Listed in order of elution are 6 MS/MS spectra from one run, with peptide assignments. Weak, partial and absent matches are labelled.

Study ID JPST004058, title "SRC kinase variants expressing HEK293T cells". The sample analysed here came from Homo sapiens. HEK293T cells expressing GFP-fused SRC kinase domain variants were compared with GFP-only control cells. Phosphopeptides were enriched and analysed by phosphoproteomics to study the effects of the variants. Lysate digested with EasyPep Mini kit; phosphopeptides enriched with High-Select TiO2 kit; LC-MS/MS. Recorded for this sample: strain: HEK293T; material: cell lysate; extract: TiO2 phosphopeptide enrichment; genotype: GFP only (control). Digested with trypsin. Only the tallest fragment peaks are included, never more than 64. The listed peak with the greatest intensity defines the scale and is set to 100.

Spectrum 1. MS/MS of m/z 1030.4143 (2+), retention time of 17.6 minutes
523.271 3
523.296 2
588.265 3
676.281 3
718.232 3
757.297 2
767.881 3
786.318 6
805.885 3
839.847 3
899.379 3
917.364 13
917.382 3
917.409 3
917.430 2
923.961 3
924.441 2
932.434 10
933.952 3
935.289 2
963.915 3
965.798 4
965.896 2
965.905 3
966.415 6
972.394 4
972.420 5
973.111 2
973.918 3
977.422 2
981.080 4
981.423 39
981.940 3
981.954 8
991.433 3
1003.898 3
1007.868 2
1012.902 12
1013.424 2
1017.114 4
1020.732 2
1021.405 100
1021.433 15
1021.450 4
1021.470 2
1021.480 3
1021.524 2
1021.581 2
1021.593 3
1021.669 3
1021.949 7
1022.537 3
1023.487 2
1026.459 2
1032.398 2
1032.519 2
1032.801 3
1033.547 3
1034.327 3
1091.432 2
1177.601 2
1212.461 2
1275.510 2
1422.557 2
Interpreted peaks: 786.318 [y6], 917.364 [y15^2], 965.896 [y16^2], 981.423 [p-98^2], 1021.405 [p-18^2], 1032.519 [y9-98]
Best candidate: EPS[+79.9663]AYQSSTRSPS[+79.9663]PYSR, 20%; or EPS[+79.9663]AYQSSTRSPSPYS[+79.9663]R, 10%; or EPSAYQSSTRS[+79.9663]PS[+79.9663]PYSR, 10%; or EPSAYQS[+79.9663]STRSPS[+79.9663]PYSR, 5%
Measured neutral mass: 2058.814 Da

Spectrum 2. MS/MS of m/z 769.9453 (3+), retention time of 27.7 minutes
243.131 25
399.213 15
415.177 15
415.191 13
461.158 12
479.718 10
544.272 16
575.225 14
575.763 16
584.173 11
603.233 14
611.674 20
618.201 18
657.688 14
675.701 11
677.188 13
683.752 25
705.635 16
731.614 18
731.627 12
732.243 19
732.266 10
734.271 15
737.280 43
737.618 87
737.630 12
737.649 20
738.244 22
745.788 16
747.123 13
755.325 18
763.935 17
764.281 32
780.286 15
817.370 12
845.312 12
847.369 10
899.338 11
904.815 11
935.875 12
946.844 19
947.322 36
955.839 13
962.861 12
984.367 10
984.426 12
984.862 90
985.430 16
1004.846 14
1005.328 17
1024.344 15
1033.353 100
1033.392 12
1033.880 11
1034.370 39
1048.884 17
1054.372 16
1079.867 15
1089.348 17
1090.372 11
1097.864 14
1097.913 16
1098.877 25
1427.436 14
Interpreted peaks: 243.131 [b2], 399.213 [y3], 415.177 [b4], 461.158 [y7-18^2], 675.701 [y10^2], 732.243 [y11^2], 732.266 [b7], 737.280 [p-98^3], 737.618 [p-98^3+i], 763.935 [p-18^3], 764.281 [p-17^3], 947.322 [y15^2], 955.839 [y16-98^2], 984.367 [y17-98^2], 1004.846 [y16^2], 1024.344 [y17-18^2], 1033.353 [y17^2], 1048.884 [y18-98^2], 1089.348 [y18-17^2], 1097.864 [y18^2]
Best candidate: LEGDSDDLLEDS[+79.9663]DS[+79.9663]EEHSR, 75%; or LEGDSDDLLEDSDS[+79.9663]EEHS[+79.9663]R, 10%
Measured neutral mass: 2306.814 Da

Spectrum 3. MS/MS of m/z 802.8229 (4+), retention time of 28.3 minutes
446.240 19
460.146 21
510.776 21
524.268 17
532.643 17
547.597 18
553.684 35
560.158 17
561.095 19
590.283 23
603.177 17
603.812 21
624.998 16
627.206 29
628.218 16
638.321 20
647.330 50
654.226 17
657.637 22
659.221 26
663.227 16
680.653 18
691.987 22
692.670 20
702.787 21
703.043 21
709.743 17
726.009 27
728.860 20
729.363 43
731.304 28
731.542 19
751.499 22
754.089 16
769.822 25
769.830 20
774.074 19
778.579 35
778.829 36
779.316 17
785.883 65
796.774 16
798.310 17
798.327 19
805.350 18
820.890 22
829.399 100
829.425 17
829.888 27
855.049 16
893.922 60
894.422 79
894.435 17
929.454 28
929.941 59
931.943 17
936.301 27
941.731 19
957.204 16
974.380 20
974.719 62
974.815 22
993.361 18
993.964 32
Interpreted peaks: 446.240 [y7^2], 603.812 [y10^2], 638.321 [y11-18^2], 647.330 [y11^2], 728.860 [y12^2], 785.883 [y13^2], 798.310 [p-18^4], 820.890 [y14-17^2], 829.399 [y14^2], 893.922 [y15^2], 894.422 [y15^2+i], 929.454 [y16^2], 936.301 [b9-18], 974.380 [y25^3], 974.719 [y25^3+i], 993.964 [y17^2]
Best candidate: GTEPS[+79.9663]TDGETS[+79.9663]EAESNYSVSEHHDTILR, 20%; or GTEPS[+79.9663]T[+79.9663]DGETSEAESNYSVSEHHDTILR, 15%; or GT[+79.9663]EPS[+79.9663]TDGETSEAESNYSVSEHHDTILR, 15%; or GTEPS[+79.9663]TDGET[+79.9663]SEAESNYSVSEHHDTILR, 10%
Measured neutral mass: 3207.262 Da

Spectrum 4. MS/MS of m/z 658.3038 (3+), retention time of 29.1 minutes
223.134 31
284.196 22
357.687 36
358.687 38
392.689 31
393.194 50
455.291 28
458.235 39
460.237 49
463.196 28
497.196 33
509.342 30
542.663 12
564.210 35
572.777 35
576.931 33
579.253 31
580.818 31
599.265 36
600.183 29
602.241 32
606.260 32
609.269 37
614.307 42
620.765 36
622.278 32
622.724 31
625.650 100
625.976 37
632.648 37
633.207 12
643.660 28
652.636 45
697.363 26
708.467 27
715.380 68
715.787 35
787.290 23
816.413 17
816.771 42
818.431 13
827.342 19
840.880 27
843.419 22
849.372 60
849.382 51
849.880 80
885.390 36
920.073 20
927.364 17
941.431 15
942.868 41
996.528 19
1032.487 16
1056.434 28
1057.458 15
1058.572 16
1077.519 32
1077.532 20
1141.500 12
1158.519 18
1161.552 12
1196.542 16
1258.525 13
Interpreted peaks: 579.253 [b9^2], 620.765 [b10-18^2], 625.650 [p-98^3], 652.636 [p-17^3], 697.363 [y6-18], 715.380 [y6], 816.413 [y7], 840.880 [b14-17^2], 849.382 [b14^2], 849.880 [b14^2+i], 941.431 [b7], 1032.487 [y9], 1056.434 [b8], 1161.552 [y10], 1258.525 [b10]
Best candidate: LDRS[+79.9663]FLEDTTPARDEK, 90%
Calculated monoisotopic mass: 1971.8939 Da
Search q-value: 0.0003
Measured neutral mass: 1971.890 Da

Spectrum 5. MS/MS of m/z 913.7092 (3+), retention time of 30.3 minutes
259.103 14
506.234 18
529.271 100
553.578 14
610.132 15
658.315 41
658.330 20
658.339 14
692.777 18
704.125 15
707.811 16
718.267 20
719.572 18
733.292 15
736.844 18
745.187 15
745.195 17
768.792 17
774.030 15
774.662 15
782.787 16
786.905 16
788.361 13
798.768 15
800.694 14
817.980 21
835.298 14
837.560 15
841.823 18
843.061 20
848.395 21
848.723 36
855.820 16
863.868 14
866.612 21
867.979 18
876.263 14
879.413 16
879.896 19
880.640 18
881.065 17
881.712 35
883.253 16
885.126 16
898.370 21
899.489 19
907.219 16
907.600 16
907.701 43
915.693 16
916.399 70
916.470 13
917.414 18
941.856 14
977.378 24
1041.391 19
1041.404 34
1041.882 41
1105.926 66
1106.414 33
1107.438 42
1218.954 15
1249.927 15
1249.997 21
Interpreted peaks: 506.234 [y8-18^2], 529.271 [y4], 658.315 [y5], 733.292 [b13-98^2], 855.820 [b14^2], 907.701 [p-18^3], 916.399 [y7], 1041.404 [b17^2], 1105.926 [b18^2], 1218.954 [b20^2]
Best candidate: LES[+79.9663]TARPSES[+79.9663]SEEFLEEEPEQR, 15%; or LES[+79.9663]TARPSESS[+79.9663]EEFLEEEPEQR, 15%; or LES[+79.9663]TARPS[+79.9663]ESSEEFLEEEPEQR, 10%; or LESTARPS[+79.9663]ESS[+79.9663]EEFLEEEPEQR, 10%
Measured neutral mass: 2738.106 Da

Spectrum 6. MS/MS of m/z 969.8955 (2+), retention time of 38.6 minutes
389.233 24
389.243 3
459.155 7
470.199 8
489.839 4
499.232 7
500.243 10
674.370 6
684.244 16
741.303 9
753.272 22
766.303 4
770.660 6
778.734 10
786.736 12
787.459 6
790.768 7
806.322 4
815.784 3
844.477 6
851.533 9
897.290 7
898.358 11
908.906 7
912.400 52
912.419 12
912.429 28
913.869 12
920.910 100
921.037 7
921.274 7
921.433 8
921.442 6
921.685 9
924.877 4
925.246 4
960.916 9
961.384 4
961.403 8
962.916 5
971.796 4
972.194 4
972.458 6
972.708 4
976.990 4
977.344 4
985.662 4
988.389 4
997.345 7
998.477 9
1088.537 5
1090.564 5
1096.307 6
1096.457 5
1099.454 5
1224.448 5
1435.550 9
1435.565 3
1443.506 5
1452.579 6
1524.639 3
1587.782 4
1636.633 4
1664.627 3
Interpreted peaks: 389.243 [y3], 499.232 [b4-98], 674.370 [y6], 684.244 [b5], 753.272 [b6-98], 787.459 [y7], 844.477 [y8], 920.910 [p-98^2], 961.384 [p-17^2], 997.345 [b8-98], 1088.537 [y10], 1224.448 [b11-98], 1452.579 [b13-98]
Best candidate: RSS[+79.9663]WSS[+79.9663]DEGIGEVLEK, 45%; or RS[+79.9663]SWSS[+79.9663]DEGIGEVLEK, 35%; or RSSWS[+79.9663]S[+79.9663]DEGIGEVLEK, 15%
Measured neutral mass: 1937.776 Da